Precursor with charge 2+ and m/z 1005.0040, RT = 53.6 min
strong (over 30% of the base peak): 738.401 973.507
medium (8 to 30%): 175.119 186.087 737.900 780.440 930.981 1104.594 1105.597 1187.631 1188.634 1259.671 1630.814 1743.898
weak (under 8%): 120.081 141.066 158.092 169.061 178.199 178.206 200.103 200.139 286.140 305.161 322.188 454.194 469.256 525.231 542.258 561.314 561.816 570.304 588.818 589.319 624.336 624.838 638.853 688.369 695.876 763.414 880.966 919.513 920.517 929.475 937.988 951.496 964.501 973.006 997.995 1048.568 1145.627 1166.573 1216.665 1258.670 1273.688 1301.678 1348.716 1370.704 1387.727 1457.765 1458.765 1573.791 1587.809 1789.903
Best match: ANIGDAQAM[Oxidation]GQRPITFFR [0.90]
Modified residues: oxidation on M9
Elemental formula: C87H137N27O26S
Calculated monoisotopic mass: 2007.9949 Da
Explained intensity: 27%
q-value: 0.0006
Peak identities:
175.119,y1 +R
322.188,y2 +F
469.256,y3 +F
570.304,y4 +T
780.440,y6 +PI
561.314,y9++ +GQR
186.087,b2 +AN
542.258,b6
305.161,y2-NH3
763.414,y6-NH3
919.513,y7-NH3
1104.594,y9-NH3
169.061,b2-NH3
454.194,b5-NH3
525.231,b6-NH3
158.092,a2
973.006,parent-CH4SO++
286.140,internal-IGD
120.081,Imm-F
920.517,y7-NH3 iso1
1105.597,y9-NH3 iso1

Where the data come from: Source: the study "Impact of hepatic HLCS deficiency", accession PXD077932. organism=Mus musculus. Experimental condition: run type: fraction series; material: liver; genotype: Hlcs floxed; time: 24 h fasted; tmt mix: eGFP-injected control and iCre-injected Hlcs liver knockout; fraction: 19. The enzyme used for digestion was trypsin. Spectra were acquired by HCD fragmentation; the instrument was Orbitrap Fusion Lumos.